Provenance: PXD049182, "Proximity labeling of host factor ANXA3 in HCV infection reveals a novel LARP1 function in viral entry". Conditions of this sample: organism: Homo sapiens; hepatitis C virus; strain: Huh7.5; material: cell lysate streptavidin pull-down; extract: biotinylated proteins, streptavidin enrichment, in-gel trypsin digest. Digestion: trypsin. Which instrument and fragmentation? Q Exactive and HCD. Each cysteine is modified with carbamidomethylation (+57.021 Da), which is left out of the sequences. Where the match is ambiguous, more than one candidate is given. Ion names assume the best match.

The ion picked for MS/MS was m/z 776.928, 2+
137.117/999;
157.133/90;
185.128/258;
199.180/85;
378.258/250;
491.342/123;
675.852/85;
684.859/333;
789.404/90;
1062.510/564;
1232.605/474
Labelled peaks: 789.404 -> y6, 1062.510 -> y9 +GTD, 1232.605 -> y11 +GI, 185.128 -> b2 +AL, 378.258 -> b4 +K[+8.0142]G, 491.342 -> b5 +I, 684.859 -> b13^2, 675.852 -> b13-18^2, 157.133 -> a2
Likeliest peptide: ALK[+8.0142]GIGTDEFTLNR[+10.0083]
Conf.: 0.90
Formula: C55[13C]12H111N13[15N]6O22 | Calculated mass: 1551.8376 Da | Backbone bonds with an ion: 6 of 13 | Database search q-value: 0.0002 | Protein: Annexin A3 (ANXA3, P12429) | Location: 261-274